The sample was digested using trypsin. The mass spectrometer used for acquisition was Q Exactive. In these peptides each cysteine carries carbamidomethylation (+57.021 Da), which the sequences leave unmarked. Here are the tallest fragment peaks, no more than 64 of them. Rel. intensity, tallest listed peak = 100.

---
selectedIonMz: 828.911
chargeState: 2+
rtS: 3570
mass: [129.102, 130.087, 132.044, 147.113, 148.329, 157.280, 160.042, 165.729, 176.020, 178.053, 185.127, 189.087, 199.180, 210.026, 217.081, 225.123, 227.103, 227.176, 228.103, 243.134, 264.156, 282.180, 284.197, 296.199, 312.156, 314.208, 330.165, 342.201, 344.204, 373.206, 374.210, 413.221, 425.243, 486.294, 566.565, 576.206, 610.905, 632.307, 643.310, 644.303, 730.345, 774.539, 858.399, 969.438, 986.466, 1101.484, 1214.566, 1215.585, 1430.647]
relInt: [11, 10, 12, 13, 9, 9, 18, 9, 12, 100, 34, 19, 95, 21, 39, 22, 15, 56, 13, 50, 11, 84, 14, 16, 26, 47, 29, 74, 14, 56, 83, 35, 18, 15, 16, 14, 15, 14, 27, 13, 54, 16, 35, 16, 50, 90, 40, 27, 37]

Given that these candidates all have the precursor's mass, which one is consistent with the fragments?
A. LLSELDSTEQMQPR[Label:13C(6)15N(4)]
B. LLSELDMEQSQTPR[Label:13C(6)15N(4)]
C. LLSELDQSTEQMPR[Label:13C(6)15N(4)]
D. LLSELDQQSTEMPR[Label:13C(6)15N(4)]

Candidate D: LLSELDQQSTEMPR[Label:13C(6)15N(4)].

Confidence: high, 99%
Fragment assignments:
y1: 185.127
y2: 282.180
y3: 413.221
y5: 643.310
y6: 730.345
y7: 858.399
y8: 986.466
y9: 1101.484
y10: 1214.566
y12: 1430.647
b2: 227.176
b3: 314.208
y8-NH3: 969.438
b3-H2O: 296.199
b4-H2O: 425.243
a2: 199.180
ST internal: 189.087
SE internal: 217.081
EL-H2O internal: 225.123
EL internal: 243.134
LSE-H2O internal: 312.156
LSE internal: 330.165